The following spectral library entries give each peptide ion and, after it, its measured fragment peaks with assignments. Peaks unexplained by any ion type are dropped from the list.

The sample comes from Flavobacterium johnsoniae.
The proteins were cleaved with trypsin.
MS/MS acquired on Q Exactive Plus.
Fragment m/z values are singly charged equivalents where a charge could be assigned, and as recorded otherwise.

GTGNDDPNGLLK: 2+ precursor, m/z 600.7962
```text
84.081   24 [K-NH3 immonium]
86.097   31 [L/I immonium]
87.056   7 [N immonium]
129.102   38 [y1-H2O+]
130.087   14 [y1-NH3+]
131.082   14 [a2+]
141.066   8 [b2-H2O+]
147.113   36 [y1+]
159.076   19 [b2+]
172.072   8 [internal GN]
198.087   11 [b3-H2O+]
242.187   5 [y2-H2O+]
260.197   8 [y2+]
287.098   9 [internal GND]
313.116   5 [b4-NH3+]
544.338   8 [y5+]
641.396   100 [y6+]
756.420   19 [y7+]
871.446   12 [y8+]
1042.512   20 [y10+]
```
Confidence in the match: almost certain

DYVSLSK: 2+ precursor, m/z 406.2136
```text
72.081   19 [V immonium]
84.081   8 [K-NH3 immonium]
86.097   8 [L/I immonium]
88.040   5 [a1+]
129.102   19 [y1-H2O+]
130.086   7 [y1-NH3+]
136.075   17 [Y immonium]
147.112   20 [y1+]
173.128   10 [internal SL-CO]
187.108   4 [internal VS]
201.123   4 [internal SL]
216.134   5 [y2-H2O+]
234.144   25 [y2+]
251.102   100 [a2+]
279.097   17 [b2+]
347.227   7 [y3+]
434.260   34 [y4+]
533.328   46 [y5+]
```
Confidence in the match: almost certain

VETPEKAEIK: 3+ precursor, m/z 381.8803
```text
84.081   25 [K-NH3 immonium]
86.097   40 [L/I immonium]
129.103   29 [y1-H2O+]
130.087   17 [y1-NH3+]
147.113   28 [y1+]
201.124   29 [a2+]
229.118   14 [b2+]
260.198   16 [y2+]
717.414   9 [y6+]
814.467   100 [y7+]
915.516   18 [y8+]
1026.549   17 [y9-H2O+]
```
Confidence in the match: almost certain